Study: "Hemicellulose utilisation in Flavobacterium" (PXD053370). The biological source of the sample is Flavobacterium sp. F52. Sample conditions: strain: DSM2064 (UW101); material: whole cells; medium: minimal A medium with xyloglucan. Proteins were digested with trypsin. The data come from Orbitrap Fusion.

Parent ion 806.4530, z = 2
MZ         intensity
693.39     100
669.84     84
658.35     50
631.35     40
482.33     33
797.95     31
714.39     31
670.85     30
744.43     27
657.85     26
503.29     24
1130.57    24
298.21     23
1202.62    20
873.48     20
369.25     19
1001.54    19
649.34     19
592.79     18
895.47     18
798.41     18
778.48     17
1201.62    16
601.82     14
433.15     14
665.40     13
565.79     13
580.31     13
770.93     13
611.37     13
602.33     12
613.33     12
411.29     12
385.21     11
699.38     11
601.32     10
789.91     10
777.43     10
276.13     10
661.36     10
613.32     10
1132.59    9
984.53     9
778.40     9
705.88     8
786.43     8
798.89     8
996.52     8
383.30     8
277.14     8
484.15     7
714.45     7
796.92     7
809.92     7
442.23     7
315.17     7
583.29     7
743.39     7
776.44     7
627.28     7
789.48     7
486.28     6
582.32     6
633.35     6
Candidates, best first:
#1 ALILAEQEIQNNKK (99%)
PTMs: none | Molecular formula: C70H122N20O23 | Mass error: -4.8 ppm | Share of listed intensity explained: 44% | Bond coverage: 10 of 13 | Residues the ladder does not order: N11-K14
Identified fragments: b3 = 298.21; a4 = 383.30; b4 = 411.29; int LAEQ = 442.23; b5 = 482.33; y4 = 503.29; y9^2 = 565.79; y10-NH3^2 = 592.79; y10^2 = 601.32; y10^2 isotope = 601.82; b6 = 611.37; y5 = 631.35; y11-NH3^2 = 649.34; y11^2 = 657.85; y12-NH3^2 = 705.88; y12^2 = 714.39; y6 = 744.43; y13^2 = 770.93; prec-NH3^2 = 797.95; y7 = 873.48; y8-NH3 = 984.53; y8 = 1001.54; y9 = 1130.57; y10 = 1201.62; y10 isotope = 1202.62